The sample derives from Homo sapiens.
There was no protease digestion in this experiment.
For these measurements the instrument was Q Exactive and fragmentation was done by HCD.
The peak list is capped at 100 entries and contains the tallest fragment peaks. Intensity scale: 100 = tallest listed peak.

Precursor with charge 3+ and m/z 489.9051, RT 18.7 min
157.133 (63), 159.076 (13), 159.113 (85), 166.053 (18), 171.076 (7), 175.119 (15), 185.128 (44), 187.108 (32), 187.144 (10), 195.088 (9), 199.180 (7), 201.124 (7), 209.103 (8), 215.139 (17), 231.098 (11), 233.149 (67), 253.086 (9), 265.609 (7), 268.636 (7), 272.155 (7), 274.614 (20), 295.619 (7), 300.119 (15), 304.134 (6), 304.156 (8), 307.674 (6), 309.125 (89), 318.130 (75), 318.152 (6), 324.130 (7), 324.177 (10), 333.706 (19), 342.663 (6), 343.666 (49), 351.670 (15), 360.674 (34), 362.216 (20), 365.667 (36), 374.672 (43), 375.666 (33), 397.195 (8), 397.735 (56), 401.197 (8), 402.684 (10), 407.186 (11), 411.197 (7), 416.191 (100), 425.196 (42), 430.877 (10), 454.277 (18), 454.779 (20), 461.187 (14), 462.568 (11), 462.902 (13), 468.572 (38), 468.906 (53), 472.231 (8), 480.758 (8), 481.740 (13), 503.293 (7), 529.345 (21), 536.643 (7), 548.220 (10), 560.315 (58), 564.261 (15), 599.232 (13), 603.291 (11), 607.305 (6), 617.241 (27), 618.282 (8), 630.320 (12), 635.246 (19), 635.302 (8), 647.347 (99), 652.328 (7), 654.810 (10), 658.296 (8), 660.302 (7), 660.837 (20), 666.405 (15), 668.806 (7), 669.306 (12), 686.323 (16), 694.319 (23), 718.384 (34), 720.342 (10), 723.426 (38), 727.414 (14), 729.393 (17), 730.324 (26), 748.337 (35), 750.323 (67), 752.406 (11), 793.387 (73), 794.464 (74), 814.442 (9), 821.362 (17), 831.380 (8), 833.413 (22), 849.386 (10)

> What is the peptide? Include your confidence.
M(+15.99)PRYADASGRNTL 99%

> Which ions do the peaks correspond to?
647.347 y6, 750.323 b6, 233.149 y2, 560.315 y5, 468.906 precursor-64(3+) M+1, 468.572 precursor-64(3+), 718.384 y7, 375.666 b6(2+), 833.413 y8, 660.837 y12(2+), 821.362 b7, 215.139 y2-18, 686.323 b6-64, 564.261 b4, 630.320 y6-17, 603.291 PRYAD internal, 324.177 y6(2+), 401.197 b3, 635.302 b5, 618.282 b11(2+), 652.328 y12-17(2+), 668.806 b12(2+), 503.293 y4, 607.305 a5, 318.152 b5(2+)

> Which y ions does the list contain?
y2, y4, y5, y6, y7, y8 and y12.